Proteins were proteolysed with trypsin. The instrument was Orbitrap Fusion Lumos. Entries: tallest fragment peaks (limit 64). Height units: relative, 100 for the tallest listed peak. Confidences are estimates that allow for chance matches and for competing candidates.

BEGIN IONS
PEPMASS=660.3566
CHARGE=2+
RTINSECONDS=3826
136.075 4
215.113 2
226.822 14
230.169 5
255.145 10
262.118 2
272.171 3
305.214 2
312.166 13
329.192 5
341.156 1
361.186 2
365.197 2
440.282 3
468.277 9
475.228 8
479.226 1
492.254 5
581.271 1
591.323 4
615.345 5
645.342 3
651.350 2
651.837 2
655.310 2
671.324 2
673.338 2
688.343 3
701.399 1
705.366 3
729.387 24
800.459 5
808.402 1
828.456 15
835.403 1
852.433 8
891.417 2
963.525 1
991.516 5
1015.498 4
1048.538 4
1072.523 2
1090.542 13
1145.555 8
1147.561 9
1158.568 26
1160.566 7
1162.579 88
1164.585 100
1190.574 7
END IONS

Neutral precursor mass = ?
M = (m/z − 1.00728) × 2 = 1318.699 Da.

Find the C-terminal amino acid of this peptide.
R (arginine).

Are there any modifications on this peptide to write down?
Yes, modified as follows: a TMTpro tag on the N-terminus.

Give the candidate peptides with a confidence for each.
1) [+304.2071]-YFNVYGPR - 0.99

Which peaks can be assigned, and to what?
272.171 [y2], 329.192 [y3], 492.254 [y4], 591.323 [y5], 705.366 [y6], 852.433 [y7], 468.277 [b1], 615.345 [b2], 729.387 [b3], 828.456 [b4], 991.516 [b5], 1048.538 [b6], 255.145 [y2-17], 312.166 [y3-17], 475.228 [y4-17], 688.343 [y6-17], 835.403 [y7-17], 440.282 [a1], 800.459 [a4], 963.525 [a5], 651.350 [parent-18^2], 651.837 [parent-17^2], 361.186 [internal FNV], 136.075 [imm. Y], 305.214 [whole tag]

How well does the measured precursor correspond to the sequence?
Calc. m/z 660.3570, error -0.6 ppm.

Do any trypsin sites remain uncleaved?
There are none.